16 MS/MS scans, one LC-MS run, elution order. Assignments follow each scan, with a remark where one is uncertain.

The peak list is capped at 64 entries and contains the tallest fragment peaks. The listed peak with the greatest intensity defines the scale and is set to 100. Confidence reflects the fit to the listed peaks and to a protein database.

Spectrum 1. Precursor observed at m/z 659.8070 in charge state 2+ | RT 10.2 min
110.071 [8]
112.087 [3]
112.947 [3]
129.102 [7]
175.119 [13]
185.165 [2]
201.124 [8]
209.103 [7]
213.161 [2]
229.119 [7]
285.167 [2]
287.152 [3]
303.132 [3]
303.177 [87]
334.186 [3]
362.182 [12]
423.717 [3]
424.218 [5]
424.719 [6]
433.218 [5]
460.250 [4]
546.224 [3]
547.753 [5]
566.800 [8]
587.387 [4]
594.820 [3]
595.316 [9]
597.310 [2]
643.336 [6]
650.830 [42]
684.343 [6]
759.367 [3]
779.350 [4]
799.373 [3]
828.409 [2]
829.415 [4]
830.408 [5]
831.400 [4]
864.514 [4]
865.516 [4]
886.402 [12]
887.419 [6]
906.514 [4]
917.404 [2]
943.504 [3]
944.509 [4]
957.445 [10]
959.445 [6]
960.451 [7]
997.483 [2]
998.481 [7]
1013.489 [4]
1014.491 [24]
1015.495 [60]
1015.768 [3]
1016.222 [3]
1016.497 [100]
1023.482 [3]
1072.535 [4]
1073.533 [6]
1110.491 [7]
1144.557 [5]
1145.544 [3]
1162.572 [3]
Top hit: [Gln->pyro-Glu]-QLHASDSHGVER
Est. probability: 0.90
Close rivals: none in contention
Assignments: y1 175.119, b3 362.182, y8 886.402, y9 957.445, imm. H 110.071, y6 684.343, y10(2+) 547.753, b4 433.218, y4 460.250, a3 334.186, imm. R-NH3 112.087, y7 799.373, y5 597.310

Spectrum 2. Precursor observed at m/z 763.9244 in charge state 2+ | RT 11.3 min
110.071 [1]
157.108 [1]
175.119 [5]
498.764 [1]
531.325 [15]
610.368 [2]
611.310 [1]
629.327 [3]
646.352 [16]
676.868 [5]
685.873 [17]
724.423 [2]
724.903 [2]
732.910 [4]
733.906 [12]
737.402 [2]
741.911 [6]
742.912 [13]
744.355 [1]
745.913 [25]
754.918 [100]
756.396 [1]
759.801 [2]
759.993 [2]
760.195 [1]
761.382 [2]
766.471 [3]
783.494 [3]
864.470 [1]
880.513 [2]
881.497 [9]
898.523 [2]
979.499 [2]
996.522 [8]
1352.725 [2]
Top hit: TAAPIRRDDGSVLR
Est. probability: 0.90
Close rivals: none in contention
Assignments: p-H2O(2+) 754.918, y6 646.352, y5 531.325, b8 881.497, b9 996.522, b13(2+) 676.868, y1 175.119, y6-NH3 629.327, b7 766.471, b6 610.368, y7 761.382, b9-NH3 979.499, b13 1352.725, y7-NH3 744.355, b9(2+) 498.764, b8-NH3 864.470, y1-H2O 157.108

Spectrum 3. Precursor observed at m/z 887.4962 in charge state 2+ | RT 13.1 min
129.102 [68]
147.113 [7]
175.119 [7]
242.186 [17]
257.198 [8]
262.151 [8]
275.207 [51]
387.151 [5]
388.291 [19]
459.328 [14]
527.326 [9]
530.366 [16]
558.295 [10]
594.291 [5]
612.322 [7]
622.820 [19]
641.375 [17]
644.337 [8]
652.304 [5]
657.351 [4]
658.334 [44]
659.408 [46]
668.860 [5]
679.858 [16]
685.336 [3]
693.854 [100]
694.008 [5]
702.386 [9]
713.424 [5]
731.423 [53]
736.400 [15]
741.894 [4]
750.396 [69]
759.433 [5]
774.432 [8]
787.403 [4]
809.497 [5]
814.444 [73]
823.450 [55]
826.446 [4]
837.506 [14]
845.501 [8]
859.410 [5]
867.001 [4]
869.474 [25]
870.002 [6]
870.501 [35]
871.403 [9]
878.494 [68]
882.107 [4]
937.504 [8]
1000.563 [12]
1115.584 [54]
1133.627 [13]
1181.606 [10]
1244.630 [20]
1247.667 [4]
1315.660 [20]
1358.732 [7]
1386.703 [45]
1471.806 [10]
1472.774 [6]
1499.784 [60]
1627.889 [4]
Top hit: KLERNPVYDEAALKK
Est. probability: 0.99
Close rivals: none in contention
Assignments: b12(2+) 693.854, b14(2+) 814.444, b13(2+) 750.396, p-H2O(2+) 878.494, y1-H2O 129.102, b13 1499.784, y14(2+) 823.450, b9 1115.584, y2 275.207, y6 659.408, b12 1386.703, b11(2+) 658.334, b11 1315.660, b10 1244.630, y3 388.291, b10(2+) 622.820, b2 242.186, b5 641.375, y5 530.366, b7 837.506, y4 459.328, y10 1133.627, b8 1000.563, b9(2+) 558.295, y12(2+) 702.386, b4 527.326, y2-H2O 257.198, y7 774.432, y8 937.504, y1 147.113, a7 809.497, internal-DEAA 387.151, y11 1247.667, b14 1627.889, b12-NH3(2+) 685.336

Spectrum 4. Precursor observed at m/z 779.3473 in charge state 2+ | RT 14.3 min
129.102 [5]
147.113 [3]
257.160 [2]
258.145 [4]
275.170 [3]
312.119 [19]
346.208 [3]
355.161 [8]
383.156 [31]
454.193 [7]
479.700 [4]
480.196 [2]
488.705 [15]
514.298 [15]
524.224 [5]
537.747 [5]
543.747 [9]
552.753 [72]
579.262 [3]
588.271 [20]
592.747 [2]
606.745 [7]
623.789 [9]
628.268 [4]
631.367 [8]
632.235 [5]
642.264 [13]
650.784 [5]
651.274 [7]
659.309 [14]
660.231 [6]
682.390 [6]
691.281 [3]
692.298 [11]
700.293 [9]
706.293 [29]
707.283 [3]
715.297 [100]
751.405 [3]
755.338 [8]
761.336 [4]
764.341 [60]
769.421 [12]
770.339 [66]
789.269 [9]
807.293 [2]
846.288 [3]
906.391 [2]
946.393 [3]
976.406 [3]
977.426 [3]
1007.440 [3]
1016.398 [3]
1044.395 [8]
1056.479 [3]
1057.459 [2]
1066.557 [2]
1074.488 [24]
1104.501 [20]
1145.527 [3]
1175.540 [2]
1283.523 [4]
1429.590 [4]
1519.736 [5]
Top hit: NLDYGQCRDM[Oxidation]AQK
Est. probability: 0.80
Close rivals: none in contention
Assignments: p-H2O(2+) 770.339, b12(2+) 706.293, b11(2+) 642.264, b10(2+) 606.745, y1-H2O 129.102, b9-H2O(2+) 524.224, b11 1283.523, y2-NH3 258.145, y3 346.208, y1 147.113, y8-H2O 977.426, y2 275.170, y2-H2O 257.160

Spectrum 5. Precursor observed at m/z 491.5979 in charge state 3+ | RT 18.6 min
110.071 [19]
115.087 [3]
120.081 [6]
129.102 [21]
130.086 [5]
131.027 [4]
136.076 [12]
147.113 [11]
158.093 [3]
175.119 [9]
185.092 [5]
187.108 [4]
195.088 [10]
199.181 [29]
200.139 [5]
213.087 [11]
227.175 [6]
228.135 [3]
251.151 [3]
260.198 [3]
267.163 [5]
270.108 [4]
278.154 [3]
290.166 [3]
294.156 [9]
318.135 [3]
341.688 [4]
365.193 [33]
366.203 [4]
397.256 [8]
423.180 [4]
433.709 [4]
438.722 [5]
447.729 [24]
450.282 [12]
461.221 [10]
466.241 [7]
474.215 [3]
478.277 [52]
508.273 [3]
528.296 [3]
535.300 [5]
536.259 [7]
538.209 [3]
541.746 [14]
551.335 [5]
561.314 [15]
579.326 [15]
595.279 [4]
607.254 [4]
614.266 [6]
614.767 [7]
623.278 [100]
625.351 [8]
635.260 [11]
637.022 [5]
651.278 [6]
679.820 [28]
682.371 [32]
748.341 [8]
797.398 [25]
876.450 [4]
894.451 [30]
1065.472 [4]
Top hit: HGVALTPDGPMHIK
Est. probability: 0.90
Close rivals: none in contention
Assignments: b5 478.277, b4 365.193, y6 682.371, y8 894.451, y7 797.398, y8(2+) 447.729, y1-H2O 129.102, imm. H 110.071, b6 579.326, b6-H2O 561.314, a5 450.282, internal-PD 213.087, y1 147.113, internal-PDGPMH 635.260, b2 195.088, b3 294.156, y5 625.351, y3 397.256, y8-H2O(2+) 438.722, internal-PD-CO 185.092, y1-NH3 130.086, internal-PDG 270.108, internal-GPMH 423.180, y6(2+) 341.688, y4 528.296, y2 260.198, internal-HI 251.151, internal-GVA 228.135, b6(2+) 290.166

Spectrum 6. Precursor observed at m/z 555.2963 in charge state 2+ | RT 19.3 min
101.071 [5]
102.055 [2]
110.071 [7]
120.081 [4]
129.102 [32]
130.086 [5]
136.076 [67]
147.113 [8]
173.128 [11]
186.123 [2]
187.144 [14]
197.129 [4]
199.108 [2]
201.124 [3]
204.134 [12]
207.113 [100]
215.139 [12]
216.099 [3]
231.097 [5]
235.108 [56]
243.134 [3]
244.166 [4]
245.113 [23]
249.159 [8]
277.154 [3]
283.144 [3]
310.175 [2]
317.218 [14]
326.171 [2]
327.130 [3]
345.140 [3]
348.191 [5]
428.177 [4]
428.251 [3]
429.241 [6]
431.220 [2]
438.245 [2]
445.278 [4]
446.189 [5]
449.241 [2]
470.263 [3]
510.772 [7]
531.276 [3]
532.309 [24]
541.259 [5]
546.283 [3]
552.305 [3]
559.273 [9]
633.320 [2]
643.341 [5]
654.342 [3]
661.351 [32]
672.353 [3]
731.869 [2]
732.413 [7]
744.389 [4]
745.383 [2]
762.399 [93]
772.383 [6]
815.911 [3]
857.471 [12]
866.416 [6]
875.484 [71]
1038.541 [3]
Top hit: AYLTESQLGK
Est. probability: 0.99
Close rivals: none in contention
Assignments: a2 207.113, y7 762.399, y8 875.484, imm. Y 136.076, b2 235.108, y6 661.351, y1-H2O 129.102, y5 532.309, internal-LT-CO 187.144, y3 317.218, internal-LT 215.139, y2 204.134, y8-H2O 857.471, internal-YL-CO 249.159, y1 147.113, y9-H2O(2+) 510.772, y8-H2O(2+) 429.241, b3 348.191, y1-NH3 130.086, imm. Q 101.071, internal-TESQ 446.189, internal-TE 231.097, y6-H2O 643.341, y4 445.278, internal-LT-H2O 197.129, y7-H2O 744.389, internal-SQ 216.099, internal-ESQ-H2O 327.130, y4-NH3 428.251, y9 1038.541, internal-ESQ 345.140, internal-YL 277.154, imm. E 102.055, y2-H2O 186.123, y8(2+) 438.245, b4 449.241

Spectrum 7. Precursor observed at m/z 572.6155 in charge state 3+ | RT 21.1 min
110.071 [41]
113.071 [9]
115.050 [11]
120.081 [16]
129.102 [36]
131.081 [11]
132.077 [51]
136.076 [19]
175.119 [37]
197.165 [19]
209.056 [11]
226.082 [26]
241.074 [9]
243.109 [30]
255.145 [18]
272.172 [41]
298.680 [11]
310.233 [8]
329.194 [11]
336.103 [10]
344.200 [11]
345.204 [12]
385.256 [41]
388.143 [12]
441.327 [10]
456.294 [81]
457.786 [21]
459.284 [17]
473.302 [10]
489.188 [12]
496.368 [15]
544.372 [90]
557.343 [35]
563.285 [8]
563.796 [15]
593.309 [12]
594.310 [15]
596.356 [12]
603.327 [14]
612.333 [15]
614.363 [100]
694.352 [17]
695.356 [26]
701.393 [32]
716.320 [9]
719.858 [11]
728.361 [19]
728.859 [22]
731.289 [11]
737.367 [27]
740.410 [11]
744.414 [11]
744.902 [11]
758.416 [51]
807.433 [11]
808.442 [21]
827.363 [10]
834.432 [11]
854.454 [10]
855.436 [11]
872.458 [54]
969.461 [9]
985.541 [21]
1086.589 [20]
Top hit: NQFCHTLNGSGTALPR
Est. probability: 0.99
Close rivals: none in contention
Assignments: y6 614.363, y4 456.294, y9 872.458, y8 758.416, y3 385.256, y2 272.172, imm. H 110.071, y1 175.119, y5 557.343, y7 701.393, b2 243.109, y14(2+) 737.367, b2-NH3 226.082, y14-NH3(2+) 728.859, y10 985.541, y11 1086.589, y14-H2O(2+) 728.361, y2-NH3 255.145, imm. F 120.081, y12(2+) 612.333, y12-H2O(2+) 603.327, y6-H2O 596.356, internal-FCH 388.143, internal-FCHT 489.188, y9-NH3 855.436, y6-H2O(2+) 298.680, y8-H2O 740.410, b6 731.289, y9-H2O 854.454, internal-CH 241.074

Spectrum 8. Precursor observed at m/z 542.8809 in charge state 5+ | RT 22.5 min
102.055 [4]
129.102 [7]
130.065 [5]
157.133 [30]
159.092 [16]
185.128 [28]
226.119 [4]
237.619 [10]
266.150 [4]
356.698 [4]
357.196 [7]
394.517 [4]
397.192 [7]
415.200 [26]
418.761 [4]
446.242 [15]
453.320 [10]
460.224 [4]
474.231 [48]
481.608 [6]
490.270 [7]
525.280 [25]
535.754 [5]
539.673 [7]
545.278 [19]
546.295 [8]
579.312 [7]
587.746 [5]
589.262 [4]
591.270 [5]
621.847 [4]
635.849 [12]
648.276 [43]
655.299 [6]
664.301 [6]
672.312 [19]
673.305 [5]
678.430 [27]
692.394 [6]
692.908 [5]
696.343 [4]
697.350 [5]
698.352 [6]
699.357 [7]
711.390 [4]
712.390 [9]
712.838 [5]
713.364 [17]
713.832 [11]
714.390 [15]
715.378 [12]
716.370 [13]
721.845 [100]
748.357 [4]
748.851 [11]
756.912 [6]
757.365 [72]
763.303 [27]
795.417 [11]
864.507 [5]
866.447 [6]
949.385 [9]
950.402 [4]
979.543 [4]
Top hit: RLSLEDRTWLLEQKESHENNGR
Est. probability: 0.90
Close rivals: none in contention
Assignments: imm. W 159.092, b6 714.390, b10(2+) 635.849, b9(2+) 579.312, y11(2+) 664.301, b11(2+) 692.394, b12(2+) 756.912, y11-H2O(2+) 655.299, y9(2+) 535.754, y10-NH3(2+) 591.270, b6-NH3 697.350, y5 589.262, y4 460.224, imm. E 102.055

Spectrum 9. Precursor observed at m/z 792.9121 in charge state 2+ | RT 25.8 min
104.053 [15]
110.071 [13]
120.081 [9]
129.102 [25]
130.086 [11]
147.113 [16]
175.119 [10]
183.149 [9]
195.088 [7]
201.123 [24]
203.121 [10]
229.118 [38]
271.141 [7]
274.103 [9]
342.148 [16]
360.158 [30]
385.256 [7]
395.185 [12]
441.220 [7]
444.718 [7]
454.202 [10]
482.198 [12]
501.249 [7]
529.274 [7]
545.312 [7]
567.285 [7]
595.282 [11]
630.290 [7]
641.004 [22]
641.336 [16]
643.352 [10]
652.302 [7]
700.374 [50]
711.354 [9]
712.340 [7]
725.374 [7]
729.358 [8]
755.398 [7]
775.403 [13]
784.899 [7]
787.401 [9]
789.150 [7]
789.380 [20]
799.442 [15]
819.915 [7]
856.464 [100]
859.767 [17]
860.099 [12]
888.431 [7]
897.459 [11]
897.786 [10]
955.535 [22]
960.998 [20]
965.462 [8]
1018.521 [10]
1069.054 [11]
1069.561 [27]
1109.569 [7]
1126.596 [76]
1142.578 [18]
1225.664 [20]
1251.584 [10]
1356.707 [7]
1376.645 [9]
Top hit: EVMVGNVGVGGSNPIR
Est. probability: 0.99
Close rivals: none in contention
Assignments: y9 856.464, y12 1126.596, y7 700.374, b2 229.118, b3 360.158, a2 201.123, y10 955.535, y13 1225.664, b3-H2O 342.148, imm. M 104.053, y8 799.442, y1 175.119, y6 643.352, b7-H2O 711.354, b7 729.358, y12-NH3 1109.569, internal-VGN 271.141, y3 385.256, y14 1356.707, b7-NH3 712.340, b4-H2O 441.220, b6 630.290

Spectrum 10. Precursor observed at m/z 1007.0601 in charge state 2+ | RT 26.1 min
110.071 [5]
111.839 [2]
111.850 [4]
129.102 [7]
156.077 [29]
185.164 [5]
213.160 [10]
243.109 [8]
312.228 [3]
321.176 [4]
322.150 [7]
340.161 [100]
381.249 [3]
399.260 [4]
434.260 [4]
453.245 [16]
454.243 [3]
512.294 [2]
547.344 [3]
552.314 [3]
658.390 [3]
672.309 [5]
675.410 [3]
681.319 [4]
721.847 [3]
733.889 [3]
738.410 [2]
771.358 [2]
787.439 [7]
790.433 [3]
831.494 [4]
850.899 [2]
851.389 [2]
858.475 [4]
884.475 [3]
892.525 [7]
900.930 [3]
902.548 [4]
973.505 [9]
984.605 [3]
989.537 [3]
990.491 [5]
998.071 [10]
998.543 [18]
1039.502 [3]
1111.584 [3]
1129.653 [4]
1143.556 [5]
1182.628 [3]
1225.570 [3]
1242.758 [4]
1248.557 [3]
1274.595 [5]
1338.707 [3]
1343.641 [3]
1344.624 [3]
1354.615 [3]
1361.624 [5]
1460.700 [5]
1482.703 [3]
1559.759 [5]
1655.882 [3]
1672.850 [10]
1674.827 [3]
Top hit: GGDKGNNKLNLAGVQLLSSK
Est. probability: 0.90
Close rivals: none in contention
Assignments: b4-H2O 340.161, p-NH3(2+) 998.543, p-H2O(2+) 998.071, y17(2+) 892.525, y1-H2O 129.102, y3 321.176, y8 831.494, y11 1129.653, y9 902.548, y12 1242.758, y4 434.260, b16(2+) 790.433, b11 1111.584, b14 1338.707, b9 884.475, y6 675.410, b12 1182.628, b15(2+) 733.889, y5 547.344
Another precursor seems to contribute: VIVSMKEADGEDSVVIPSH (2+), giving y1 156.077, b2 213.160, y2 243.109, b3 312.228, b4 399.260, y4 453.245, y5 552.314, y7 738.410, b7 787.439, b8 858.475, b9 973.505, y10 1039.502, y12 1225.570, b12 1274.595, y13 1354.615, b13 1361.624, b14 1460.700, y14 1482.703, b15 1559.759, b16 1672.850

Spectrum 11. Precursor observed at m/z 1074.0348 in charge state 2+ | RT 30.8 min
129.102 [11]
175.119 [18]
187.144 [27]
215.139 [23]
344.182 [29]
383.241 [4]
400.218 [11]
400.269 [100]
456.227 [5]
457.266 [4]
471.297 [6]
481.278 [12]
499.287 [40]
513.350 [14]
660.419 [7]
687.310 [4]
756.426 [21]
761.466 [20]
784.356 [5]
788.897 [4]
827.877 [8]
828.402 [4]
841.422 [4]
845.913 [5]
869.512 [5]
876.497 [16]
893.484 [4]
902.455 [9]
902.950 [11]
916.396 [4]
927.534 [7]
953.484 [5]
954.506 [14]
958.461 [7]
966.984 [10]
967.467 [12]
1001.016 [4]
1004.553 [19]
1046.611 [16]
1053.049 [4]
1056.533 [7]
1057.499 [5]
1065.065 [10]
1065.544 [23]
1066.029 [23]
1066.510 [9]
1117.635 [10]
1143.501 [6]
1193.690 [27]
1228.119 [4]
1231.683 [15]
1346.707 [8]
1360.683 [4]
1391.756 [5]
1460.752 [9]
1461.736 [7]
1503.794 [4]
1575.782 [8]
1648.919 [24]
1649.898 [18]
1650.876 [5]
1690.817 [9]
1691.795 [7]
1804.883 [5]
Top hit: TLELDDNDNLQDTFIPKR
Est. probability: 0.99
Close rivals: none in contention
Assignments: y3 400.269, b3 344.182, a2 187.144, b2 215.139, y6 761.466, y8 1004.553, y1 175.119, y7 876.497, y10 1231.683, y4 513.350, y15(2+)+i 902.950, y9 1117.635, y16(2+) 966.984, y12 1460.752, y14 1690.817, y15(2+) 902.455, y11 1346.707, y13 1575.782, y5 660.419, y16-NH3(2+) 958.461, b10 1143.501, y14(2+) 845.913, b4 457.266, y3-NH3 383.241, b8 916.396, b6 687.310

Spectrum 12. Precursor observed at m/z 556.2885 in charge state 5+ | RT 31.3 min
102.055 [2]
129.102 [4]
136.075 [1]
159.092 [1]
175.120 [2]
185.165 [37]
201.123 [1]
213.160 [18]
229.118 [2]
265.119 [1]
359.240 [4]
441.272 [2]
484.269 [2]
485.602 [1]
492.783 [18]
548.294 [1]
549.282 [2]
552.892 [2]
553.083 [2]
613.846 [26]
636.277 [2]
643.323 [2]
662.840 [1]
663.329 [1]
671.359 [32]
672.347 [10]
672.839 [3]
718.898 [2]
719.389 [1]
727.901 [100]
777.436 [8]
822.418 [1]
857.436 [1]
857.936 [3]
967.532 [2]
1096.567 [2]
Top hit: EYTKPLKWFEIGSCFRYEKPQK
Est. probability: 0.60
Close rivals: none in contention
Assignments: y1-H2O 129.102, p-NH3(5+) 552.892, y10(2+) 643.323, a1 102.055, a2 265.119, y8(2+) 548.294, y11-NH3(2+) 663.329, y14-H2O(2+) 857.436, imm. Y 136.075, imm. W 159.092

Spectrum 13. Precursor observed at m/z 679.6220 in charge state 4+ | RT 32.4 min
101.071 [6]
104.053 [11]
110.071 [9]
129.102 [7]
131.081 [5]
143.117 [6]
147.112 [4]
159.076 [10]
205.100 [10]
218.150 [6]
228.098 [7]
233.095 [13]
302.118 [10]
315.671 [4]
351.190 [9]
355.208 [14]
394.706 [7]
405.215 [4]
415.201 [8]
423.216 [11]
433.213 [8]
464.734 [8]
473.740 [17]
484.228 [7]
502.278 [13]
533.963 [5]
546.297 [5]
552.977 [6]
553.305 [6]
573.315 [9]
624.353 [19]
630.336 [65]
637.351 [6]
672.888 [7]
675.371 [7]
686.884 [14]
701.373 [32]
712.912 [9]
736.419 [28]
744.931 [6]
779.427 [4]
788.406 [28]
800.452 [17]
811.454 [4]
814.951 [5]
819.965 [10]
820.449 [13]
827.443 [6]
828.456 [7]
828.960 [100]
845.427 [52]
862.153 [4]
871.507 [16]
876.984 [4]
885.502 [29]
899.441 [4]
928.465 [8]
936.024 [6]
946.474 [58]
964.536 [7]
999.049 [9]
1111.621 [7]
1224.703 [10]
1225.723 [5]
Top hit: MTSLIDKNTRLVVQGITGSAGAFHAK
Est. probability: 0.99
Close rivals: none in contention
Assignments: b15(2+) 828.960, y6 630.336, y10 946.474, y9 845.427, y7 701.373, b16(2+) 885.502, y8 788.406, b13(2+) 736.419, b17(3+) 624.353, b14(2+) 800.452, y10(2+) 473.740, y3 355.208, b12(2+) 686.884, y4 502.278, b2 233.095, b15-NH3(2+) 820.449, imm. M 104.053, y9(2+) 423.216, b3-H2O 302.118, a2 205.100, internal-TG 159.076, y7(2+) 351.190, imm. H 110.071, b19-H2O(2+) 999.049, y5 573.315, y10-H2O 928.465, y10-H2O(2+) 464.734, b4-H2O 415.201, b4 433.213, p-NH3(4+) 675.371, y24(3+) 828.456, y8(2+) 394.706, y1-H2O 129.102, b18(2+) 964.536, b15(3+) 552.977, b17(2+) 936.024, imm. Q 101.071, y2 218.150, b11(2+) 637.351, b14(3+) 533.963, b5 546.297, internal-TG-CO 131.081, b16-NH3(2+) 876.984, a4 405.215, y6(2+) 315.671, y25(3+) 862.153, y1 147.112

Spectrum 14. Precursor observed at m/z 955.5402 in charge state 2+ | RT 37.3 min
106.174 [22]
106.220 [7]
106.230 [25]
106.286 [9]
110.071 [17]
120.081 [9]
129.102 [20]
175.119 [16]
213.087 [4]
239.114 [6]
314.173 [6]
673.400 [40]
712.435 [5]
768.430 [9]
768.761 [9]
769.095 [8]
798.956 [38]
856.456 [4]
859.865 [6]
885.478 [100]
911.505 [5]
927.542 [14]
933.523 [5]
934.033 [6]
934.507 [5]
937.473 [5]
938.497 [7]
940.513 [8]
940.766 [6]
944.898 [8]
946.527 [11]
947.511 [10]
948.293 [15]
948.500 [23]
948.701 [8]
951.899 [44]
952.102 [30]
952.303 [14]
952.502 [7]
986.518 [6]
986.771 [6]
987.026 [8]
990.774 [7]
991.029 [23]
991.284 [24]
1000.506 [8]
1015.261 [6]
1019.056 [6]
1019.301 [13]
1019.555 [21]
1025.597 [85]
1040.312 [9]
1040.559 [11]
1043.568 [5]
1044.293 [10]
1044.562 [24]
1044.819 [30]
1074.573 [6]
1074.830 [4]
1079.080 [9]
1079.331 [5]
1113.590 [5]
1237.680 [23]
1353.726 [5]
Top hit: VVDLLTRIDPDLASGVAR
Est. probability: 0.90
Close rivals: none in contention
Assignments: y9 885.478, b9 1025.597, y7 673.400, y15(2+) 798.956, b11 1237.680, y1 175.119, p-H2O(2+) 946.527, y10 1000.506, b3 314.173, y11 1113.590

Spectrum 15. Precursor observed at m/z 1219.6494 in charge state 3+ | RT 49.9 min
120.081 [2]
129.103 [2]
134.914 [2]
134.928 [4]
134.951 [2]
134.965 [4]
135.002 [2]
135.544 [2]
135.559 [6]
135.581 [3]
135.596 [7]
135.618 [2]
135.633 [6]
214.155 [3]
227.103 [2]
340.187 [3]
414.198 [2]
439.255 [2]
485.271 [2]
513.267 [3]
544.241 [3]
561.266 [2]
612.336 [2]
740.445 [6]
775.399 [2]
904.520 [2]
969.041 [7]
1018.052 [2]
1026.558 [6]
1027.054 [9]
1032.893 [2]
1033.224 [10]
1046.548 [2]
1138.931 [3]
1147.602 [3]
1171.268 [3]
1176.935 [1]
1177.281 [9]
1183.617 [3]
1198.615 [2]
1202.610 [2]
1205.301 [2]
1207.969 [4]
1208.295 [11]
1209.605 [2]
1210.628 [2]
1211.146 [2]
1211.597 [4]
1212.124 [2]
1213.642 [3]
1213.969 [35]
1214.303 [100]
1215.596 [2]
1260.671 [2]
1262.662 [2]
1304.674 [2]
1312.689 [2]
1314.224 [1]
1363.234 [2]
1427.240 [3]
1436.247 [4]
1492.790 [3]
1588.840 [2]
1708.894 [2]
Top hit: QIGFDIIFVTSAPTDDEGRDLLRALGVPMREPK
Est. probability: 0.60
Close rivals: none in contention
Assignments: p-NH3(3+)+i 1214.303, p-NH3(3+) 1213.969, y17(2+) 969.041, y13(2+) 740.445, a2 214.155, b5-NH3 544.241, p-H2O(3+) 1213.642, y26-NH3(2+) 1427.240, y18-NH3(2+) 1018.052, y1-H2O 129.103, y24(2+) 1312.689, imm. F 120.081, b22(2+) 1202.610, y16(2+) 904.520, b5 561.266

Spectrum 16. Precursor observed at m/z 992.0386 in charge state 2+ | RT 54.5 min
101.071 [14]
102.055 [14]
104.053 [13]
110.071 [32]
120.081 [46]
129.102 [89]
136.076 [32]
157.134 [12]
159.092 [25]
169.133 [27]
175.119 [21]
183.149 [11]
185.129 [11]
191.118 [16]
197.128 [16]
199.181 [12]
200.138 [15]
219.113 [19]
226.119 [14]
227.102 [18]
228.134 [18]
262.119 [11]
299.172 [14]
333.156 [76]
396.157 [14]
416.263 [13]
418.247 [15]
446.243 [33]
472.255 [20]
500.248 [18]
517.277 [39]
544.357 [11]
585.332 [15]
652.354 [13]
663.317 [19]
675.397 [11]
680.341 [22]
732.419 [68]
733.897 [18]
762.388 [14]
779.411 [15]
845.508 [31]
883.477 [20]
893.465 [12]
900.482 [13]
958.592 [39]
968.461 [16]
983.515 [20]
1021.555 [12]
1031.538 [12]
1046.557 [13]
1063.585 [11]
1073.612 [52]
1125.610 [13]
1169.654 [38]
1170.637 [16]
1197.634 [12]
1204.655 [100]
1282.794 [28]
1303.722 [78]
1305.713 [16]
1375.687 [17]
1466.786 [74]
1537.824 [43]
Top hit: AFNLAYVMDLIGMKQLR
Est. probability: 0.90
Close rivals: none in contention
Assignments: y10 1204.655, y11 1303.722, b3 333.156, y12 1466.786, y6 732.419, y9 1073.612, imm. F 120.081, y13 1537.824, b5 517.277, y8 958.592, b4 446.243, imm. Y 136.076, y7 845.508, b6 680.341, y1 175.119, p-NH3(2+) 983.515, b6-NH3 663.317, b2 219.113, y12(2+) 733.897, b5-NH3 500.248, internal-NL 228.134, a2 191.118, internal-NL-CO 200.138, a4 418.247, b7 779.411, internal-NLA 299.172, imm. Q 101.071, b7-NH3 762.388, imm. M 104.053, y3 416.263, internal-LA-CO 157.134, y4 544.357, y5 675.397, internal-LA 185.129, internal-FN 262.119

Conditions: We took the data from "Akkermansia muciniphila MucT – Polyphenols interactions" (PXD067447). The biological source of the sample is Akkermansia muciniphila ATCC BAA-835. Sample conditions: strain: MucT (ATCC BAA-835); material: cells; medium: basal medium; treatment: vehicle control; time: 21 h. Proteolysis: trypsin. Instrument = Orbitrap Exploris 480; fragmentation = HCD.